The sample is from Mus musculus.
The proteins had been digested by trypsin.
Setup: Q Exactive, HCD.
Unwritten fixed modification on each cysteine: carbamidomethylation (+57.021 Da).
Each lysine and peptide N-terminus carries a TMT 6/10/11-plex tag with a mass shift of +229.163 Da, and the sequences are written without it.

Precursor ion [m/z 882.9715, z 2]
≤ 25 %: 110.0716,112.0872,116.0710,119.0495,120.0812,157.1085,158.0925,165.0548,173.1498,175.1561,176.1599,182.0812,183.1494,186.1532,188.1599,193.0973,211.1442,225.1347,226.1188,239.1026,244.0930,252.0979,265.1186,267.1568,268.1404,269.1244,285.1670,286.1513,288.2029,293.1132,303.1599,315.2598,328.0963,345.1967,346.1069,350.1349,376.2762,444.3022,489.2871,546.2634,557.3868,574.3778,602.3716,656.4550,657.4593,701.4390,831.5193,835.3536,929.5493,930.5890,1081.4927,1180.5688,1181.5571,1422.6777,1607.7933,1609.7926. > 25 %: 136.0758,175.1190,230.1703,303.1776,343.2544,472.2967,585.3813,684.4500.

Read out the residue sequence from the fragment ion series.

The precursor at m/z 882.9715, charge 2+, has a neutral mass of 1763.928 Da.

In the y series, reading runs from the C-terminus and begins at water plus a proton (19.018):
y1 175.1190: +156.1012 = R
y2 303.1776: +128.0586 = Q
y4 546.2634: +243.0858 = perhaps D + Q, or E + N, or G + W (order unknown)
y(n) 835.3536: +289.0902 = perhaps C(+57.02) + E (order unknown)
y(n) 1081.4927: +246.1391 = perhaps F + V (order unknown)
y(n) 1180.5688: +99.0761 = V
y(n) 1422.6777: +242.1089 = perhaps E + L/I, or N + Q (order unknown)
Mass difference, last y ion to MH+: 342.26 = L/I with the terminal +229.16

Beginning at a proton (1.007), read the b ions from the N-terminus:
b1 343.2544: +342.2471 = L/I with the terminal +229.16
b2 472.2967: +129.0423 = E
b3 585.3813: +113.0846 = L/I
b4 684.4500: +99.0687 = V
b5 831.5193: +147.0693 = F
b6 930.5890: +99.0697 = V

Sequence with mass gaps: LELVFV[289.0902 Da][243.0858 Da]QR. L stands for leucine or isoleucine, which have the same mass.

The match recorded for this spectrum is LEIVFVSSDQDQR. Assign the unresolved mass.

289.0902: SSD, 289.091 by calculation
243.0858: QD, 243.086 by calculation
Total: 1763.926 Da calculated, 1763.928 Da from the precursor.

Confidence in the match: high, 99%
Peak identities:
mz,ion
303.1776,y2
230.1703,cleaved tag
472.2967,b2
684.4500,b4
585.3813,b3
343.2544,b1
175.1190,y1
546.2634,y4
831.5193,b5
315.2598,a1
120.0812,imm. F
286.1513,y2-NH3
444.3022,a2
557.3868,a3
930.5890,b6
158.0925,y1-NH3
285.1670,y2-H2O
1081.4927,y9
244.0930,internal-DQ
157.1085,y1-H2O
1180.5688,y10
112.0872,imm. R-NH3
1422.6777,y12
835.3536,y7
656.4550,a4